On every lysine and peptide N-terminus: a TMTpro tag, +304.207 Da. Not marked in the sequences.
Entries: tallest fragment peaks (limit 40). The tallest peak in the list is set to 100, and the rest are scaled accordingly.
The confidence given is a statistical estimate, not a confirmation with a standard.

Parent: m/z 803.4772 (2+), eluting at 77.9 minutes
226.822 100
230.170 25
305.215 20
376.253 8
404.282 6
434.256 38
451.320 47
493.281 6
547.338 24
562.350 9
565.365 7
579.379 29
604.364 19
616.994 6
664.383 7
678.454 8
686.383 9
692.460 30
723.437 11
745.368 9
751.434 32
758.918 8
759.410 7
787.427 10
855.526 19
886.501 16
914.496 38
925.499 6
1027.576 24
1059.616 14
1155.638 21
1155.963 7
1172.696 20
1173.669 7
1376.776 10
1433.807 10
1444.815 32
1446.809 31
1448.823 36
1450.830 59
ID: ELGFYLQK
Est. probability: 99%
Modified residues: only the fixed ones
Molecular formula: C64[13C]14H122N12[15N]4O19
Calculated mass: 1604.9423 Da
Error: -1.5 ppm
Explained intensity: 50%
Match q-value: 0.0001
Precursor neutral mass: 1604.940 Da
Labelled peaks:
226.822 100 ?
230.170 25 ?
305.215 20 cleaved tag
376.253 8 ?
404.282 6 ?
434.256 38 b_1
451.320 47 y_1
493.281 6 ?
547.338 24 b_2
562.350 9 y_2-NH3
565.365 7 ?
579.379 29 y_2
604.364 19 b_3
616.994 6 ?
664.383 7 ?
678.454 8 ?
686.383 9 ?
692.460 30 y_3
723.437 11 a_4
745.368 9 ?
751.434 32 b_4
758.918 8 ?
759.410 7 ?
787.427 10 ?
855.526 19 y_4
886.501 16 a_5
914.496 38 b_5
925.499 6 ?
1027.576 24 b_6
1059.616 14 y_6
1155.638 21 b_7
1155.963 7 ?
1172.696 20 y_7
1173.669 7 ?
1376.776 10 ?
1433.807 10 ?
1444.815 32 ?
1446.809 31 ?
1448.823 36 ?
1450.830 59 ?

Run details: Protease: trypsin. Instrument | Orbitrap Fusion Lumos.